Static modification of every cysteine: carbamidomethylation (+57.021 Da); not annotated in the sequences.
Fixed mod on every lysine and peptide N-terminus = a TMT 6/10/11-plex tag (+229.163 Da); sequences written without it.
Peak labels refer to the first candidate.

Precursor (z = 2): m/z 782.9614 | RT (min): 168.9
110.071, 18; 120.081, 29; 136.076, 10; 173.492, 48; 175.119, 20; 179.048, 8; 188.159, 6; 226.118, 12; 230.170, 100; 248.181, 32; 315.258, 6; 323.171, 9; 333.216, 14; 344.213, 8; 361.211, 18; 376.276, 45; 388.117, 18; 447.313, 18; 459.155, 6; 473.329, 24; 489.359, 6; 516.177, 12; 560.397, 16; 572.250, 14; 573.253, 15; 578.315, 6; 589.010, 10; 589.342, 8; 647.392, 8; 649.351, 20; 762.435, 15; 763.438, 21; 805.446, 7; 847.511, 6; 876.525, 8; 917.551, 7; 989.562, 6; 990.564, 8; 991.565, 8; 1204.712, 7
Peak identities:
mz,ion
376.276,y1
473.329,y2
647.392,y4
847.511,y6
1204.712,y9
361.211,b1
805.446,b5
333.216,a1
120.081,imm. F
230.170,whole tag
Call: MPFLSISSPK - 99%
Modified residues: only the fixed ones
Calculated mass: 1563.9100 Da
Explained intensity: 39%
Bonds covered: 6 of 9
Neutral mass: 1563.908 Da
Order not shown by the fragments: P2-L4

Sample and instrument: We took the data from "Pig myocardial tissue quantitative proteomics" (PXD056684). Species of origin: Sus scrofa domesticus. Sample details: strain: Large White; material: myocardial tissue. Protease used: trypsin. Acquisition details: instrument Orbitrap Fusion, fragmentation HCD.